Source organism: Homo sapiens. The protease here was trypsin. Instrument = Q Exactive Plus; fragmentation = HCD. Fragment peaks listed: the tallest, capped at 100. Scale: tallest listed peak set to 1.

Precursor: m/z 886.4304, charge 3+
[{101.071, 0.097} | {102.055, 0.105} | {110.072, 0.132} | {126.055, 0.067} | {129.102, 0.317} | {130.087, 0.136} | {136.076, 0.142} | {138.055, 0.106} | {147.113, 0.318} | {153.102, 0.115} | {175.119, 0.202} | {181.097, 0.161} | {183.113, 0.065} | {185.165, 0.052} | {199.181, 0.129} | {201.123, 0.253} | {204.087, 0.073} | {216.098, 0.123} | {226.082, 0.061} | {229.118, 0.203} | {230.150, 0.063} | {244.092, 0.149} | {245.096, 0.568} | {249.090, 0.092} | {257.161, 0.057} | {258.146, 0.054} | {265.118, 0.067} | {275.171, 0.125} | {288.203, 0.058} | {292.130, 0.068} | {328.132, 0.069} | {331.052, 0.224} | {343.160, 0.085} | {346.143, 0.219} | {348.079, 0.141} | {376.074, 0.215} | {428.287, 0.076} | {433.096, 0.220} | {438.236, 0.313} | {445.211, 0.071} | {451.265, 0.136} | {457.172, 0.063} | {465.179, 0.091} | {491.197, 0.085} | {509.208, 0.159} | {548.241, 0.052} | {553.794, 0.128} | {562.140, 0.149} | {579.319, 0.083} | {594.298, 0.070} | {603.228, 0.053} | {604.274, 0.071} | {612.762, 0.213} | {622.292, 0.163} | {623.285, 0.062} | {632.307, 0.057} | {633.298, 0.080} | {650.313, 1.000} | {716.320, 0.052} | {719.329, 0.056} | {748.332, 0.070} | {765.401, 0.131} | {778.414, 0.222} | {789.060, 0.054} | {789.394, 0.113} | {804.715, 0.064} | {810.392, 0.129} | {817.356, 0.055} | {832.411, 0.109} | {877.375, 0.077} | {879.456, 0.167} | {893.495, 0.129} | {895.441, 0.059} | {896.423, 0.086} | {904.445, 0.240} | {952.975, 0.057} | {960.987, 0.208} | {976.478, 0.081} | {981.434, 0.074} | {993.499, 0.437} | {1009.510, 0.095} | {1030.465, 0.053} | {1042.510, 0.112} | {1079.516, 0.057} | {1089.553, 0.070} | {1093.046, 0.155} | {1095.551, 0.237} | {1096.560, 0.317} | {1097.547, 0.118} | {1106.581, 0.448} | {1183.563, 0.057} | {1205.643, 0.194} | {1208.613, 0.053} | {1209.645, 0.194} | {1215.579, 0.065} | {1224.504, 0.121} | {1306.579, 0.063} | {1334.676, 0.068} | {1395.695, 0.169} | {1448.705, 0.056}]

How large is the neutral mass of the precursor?
2656.269 Da, i.e. (m/z − 1.00728) × 3.

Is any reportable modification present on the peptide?
Yes, this peptide has oxidation on M4.

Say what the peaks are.
147.113 [y1 +K], 275.171 [y2 +Q], 438.236 [y3 +Y], 650.313 [y5 +PD], 778.414 [y6 +K], 879.456 [y7 +T], 993.499 [y8 +N], 1106.581 [y9 +L], 553.794 [y9^2], 1205.643 [y10 +V], 832.411 [y14^2], 904.445 [y16^2 +GS], 960.987 [y17^2 +L], 1042.510 [y18^2 +Y], 1093.046 [y19^2 +T], 810.392 [y21^3 +PM[Oxidation]], 229.118 [b2 +VE], 129.102 [y1-18], 130.087 [y1-17], 257.161 [y2-18], 258.146 [y2-17], 632.307 [y5-18], 976.478 [y8-17], 1089.553 [y9-17], 895.441 [y16-18^2], 201.123 [a2], 328.132 [int(PM[Oxidation]T-18)], 343.160 [int(NEV)], 346.143 [int(PM[Oxidation]T)], 509.208 [int(PM[Oxidation]TY)], 622.292 [int(PM[Oxidation]TYL)], 101.071 [imm Q], 102.055 [imm E], 136.076 [imm Y]

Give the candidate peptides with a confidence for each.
{"VEPM[Oxidation]TYLGSSQNEVLNTKPDYQK": "very strong, 99%"}